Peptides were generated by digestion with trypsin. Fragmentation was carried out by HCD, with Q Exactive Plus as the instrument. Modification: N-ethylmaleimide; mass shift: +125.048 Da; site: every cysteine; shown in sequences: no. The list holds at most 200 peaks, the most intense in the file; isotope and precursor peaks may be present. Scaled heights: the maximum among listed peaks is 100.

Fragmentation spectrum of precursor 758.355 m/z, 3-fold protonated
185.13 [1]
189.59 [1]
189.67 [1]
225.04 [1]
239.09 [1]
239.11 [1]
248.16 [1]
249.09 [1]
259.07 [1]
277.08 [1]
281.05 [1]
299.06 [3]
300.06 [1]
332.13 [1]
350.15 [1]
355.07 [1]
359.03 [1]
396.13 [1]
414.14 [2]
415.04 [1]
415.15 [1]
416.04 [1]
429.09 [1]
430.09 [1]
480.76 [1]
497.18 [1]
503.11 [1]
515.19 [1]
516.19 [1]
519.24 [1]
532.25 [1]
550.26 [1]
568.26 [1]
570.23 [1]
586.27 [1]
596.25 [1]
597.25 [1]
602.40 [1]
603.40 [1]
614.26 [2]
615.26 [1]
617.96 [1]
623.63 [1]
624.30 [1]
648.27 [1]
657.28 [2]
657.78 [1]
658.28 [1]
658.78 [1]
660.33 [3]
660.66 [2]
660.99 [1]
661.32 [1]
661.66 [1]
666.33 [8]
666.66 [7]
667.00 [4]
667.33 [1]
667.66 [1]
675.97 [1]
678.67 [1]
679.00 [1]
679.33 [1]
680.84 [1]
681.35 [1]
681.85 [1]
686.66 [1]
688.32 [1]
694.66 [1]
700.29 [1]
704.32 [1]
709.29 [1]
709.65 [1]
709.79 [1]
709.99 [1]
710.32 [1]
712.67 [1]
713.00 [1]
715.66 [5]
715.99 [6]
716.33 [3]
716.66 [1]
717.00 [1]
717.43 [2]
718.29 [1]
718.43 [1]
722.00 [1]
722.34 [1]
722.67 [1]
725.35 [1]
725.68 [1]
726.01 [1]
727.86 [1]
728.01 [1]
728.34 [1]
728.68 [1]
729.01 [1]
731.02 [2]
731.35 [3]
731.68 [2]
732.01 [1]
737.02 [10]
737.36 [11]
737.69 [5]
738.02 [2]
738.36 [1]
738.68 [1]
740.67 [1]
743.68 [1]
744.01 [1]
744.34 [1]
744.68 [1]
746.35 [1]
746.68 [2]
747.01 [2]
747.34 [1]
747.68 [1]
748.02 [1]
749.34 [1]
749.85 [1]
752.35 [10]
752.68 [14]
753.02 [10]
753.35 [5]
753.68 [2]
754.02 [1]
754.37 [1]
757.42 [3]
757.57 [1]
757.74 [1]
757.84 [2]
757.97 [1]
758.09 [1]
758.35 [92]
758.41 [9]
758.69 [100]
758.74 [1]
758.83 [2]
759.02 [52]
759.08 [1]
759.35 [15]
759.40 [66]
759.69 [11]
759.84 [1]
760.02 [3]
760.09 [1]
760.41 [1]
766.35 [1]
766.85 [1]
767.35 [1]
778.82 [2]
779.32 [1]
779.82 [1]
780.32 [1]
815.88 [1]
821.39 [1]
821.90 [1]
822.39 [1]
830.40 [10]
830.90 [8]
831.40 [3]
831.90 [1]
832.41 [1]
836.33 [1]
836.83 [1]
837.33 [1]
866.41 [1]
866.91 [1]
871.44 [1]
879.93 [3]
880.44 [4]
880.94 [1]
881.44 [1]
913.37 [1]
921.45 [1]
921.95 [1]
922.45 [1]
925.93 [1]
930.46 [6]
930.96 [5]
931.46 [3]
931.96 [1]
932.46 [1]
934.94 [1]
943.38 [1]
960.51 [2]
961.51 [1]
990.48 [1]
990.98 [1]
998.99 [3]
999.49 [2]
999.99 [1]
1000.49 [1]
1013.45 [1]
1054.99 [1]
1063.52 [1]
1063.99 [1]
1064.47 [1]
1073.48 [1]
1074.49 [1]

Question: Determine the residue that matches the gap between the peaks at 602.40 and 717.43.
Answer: That is a gap of 115.03, so it matches aspartate (D) (residue mass 115.03).

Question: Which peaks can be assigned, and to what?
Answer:
758.69 p^3+ 13C
758.35 p^3+
759.02 p^3+ 13C2
759.35 p^3+ 13C3
752.68 p-18^3+ 13C
737.36 p-64^3+ 13C
737.02 p-64^3+
752.35 p-18^3+
753.02 p-18^3+ 13C2
830.40 y14^2+
830.90 y14^2+ 13C
666.33 y17^3+
666.66 y17^3+ 13C
930.46 y16^2+
737.69 p-64^3+ 13C2
753.35 p-18^3+ 13C3
930.96 y16^2+ 13C
880.44 y15^2+ 13C
667.00 y17^3+ 13C2
998.99 y17^2+
879.93 y15^2+
831.40 y14^2+ 13C2
931.46 y16^2+ 13C2
657.28 b11^2+
717.43 y6
614.26 b5
999.49 y17^2+ 13C
414.14 b3
738.02 p-64^3+ 13C3
778.82 b13^2+
960.51 y8
657.78 b11^2+ 13C
596.25 b5-18
667.33 y17^3+ 13C3
515.19 b4
779.32 b13^2+ 13C
680.84 y11^2+
602.40 y5
999.99 y17^2+ 13C2
880.94 y15^2+ 13C2
681.35 y11^2+ 13C
836.33 b14^2+
821.90 y14-17^2+
931.96 y16^2+ 13C3
277.08 b2
831.90 y14^2+ 13C3
821.39 y14-18^2+
961.51 y8 13C
615.26 b5 13C
836.83 b14^2+ 13C
990.48 y17-17^2+
881.44 y15^2+ 13C3
350.15 b3-64
718.43 y6 13C
396.13 b3-18
480.76 y8^2+
249.09 a2
586.27 a5
921.95 y16-18^2+ 13C
497.18 b4-18
921.45 y16-18^2+
837.33 b14^2+ 13C2
658.28 b11^2+ 13C2
658.78 b11^2+ 13C3
822.39 y14-17^2+ 13C
681.85 y11^2+ 13C2
239.11 int. HT
779.82 b13^2+ 13C2
1000.49 y17^2+ 13C3
913.37 b8
922.45 y16-18^2+ 13C2
603.40 y5 13C
259.07 b2-18
597.25 b5-18 13C
550.26 b5-64
248.16 y2
516.19 b4 13C
415.15 b3 13C
780.32 b13^2+ 13C3
700.29 int. PSDRED
648.27 b11-18^2+
990.98 y17-17^2+ 13C
1063.52 y18^2+
1013.45 b17^2+

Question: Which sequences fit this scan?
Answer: M[+15.9949]EHTVPSDREDQDDRVVTK
Reliability: 99%